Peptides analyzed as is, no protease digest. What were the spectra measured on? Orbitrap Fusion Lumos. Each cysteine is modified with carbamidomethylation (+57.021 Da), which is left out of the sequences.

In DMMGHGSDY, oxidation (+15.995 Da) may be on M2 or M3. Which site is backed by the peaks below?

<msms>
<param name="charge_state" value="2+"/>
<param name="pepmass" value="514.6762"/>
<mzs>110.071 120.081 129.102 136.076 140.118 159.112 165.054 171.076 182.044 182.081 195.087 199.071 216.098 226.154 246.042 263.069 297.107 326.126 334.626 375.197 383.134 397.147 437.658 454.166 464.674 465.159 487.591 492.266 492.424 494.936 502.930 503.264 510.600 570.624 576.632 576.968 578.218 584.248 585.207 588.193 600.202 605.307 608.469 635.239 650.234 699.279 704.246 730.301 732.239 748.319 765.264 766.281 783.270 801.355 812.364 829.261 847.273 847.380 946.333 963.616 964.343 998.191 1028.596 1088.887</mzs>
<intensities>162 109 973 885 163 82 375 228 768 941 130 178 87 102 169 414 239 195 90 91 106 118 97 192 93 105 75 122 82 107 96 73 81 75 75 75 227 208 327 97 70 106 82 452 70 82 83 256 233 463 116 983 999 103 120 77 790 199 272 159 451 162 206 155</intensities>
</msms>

The modification must be on M2, not on M3, to fit b2 at 263.069 and y7 at 766.281. It sits on M2: DM[Oxidation]MGHGSDY.

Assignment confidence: near certain
Peak assignments: 783.270 [b8-CH4SO], 766.281 [y7], 182.081 [y1], 136.076 [imm(Y)], 847.273 [b8], 635.239 [y6], 263.069 [b2], 297.107 [y2], 732.239 [b7], 578.218 [y5], 326.126 [int(MGH)], 199.071 [b2-CH4SO], 110.071 [imm(H)], 397.147 [int(HGSD)], 588.193 [b5], 704.246 [a7], 829.261 [b8-H2O]